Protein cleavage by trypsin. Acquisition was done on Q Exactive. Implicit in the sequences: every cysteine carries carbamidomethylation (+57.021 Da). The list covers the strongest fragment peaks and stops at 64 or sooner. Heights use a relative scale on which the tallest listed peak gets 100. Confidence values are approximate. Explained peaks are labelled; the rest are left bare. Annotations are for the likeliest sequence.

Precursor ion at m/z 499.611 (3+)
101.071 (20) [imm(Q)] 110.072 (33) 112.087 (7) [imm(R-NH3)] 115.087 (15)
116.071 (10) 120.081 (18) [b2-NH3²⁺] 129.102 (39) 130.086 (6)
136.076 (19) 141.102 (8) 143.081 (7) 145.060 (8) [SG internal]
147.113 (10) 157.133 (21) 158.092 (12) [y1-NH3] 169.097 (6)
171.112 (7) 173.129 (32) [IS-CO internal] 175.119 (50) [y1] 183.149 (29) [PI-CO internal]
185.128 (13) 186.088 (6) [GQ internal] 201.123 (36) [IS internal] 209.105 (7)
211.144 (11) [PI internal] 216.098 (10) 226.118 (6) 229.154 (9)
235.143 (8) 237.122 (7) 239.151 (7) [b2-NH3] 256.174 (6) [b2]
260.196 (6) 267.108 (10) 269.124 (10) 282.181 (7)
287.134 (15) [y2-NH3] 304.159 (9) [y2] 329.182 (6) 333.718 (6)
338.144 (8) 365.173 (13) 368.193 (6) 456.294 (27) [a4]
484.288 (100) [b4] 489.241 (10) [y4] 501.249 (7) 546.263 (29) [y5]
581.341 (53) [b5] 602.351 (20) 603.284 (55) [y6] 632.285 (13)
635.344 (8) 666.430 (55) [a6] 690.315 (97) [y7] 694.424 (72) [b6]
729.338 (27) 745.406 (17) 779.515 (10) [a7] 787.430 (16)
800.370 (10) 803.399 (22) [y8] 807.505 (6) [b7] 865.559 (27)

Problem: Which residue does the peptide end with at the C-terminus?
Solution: Arginine, i.e. R.

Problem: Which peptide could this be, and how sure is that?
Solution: VRLDPIISGGGQER (confident)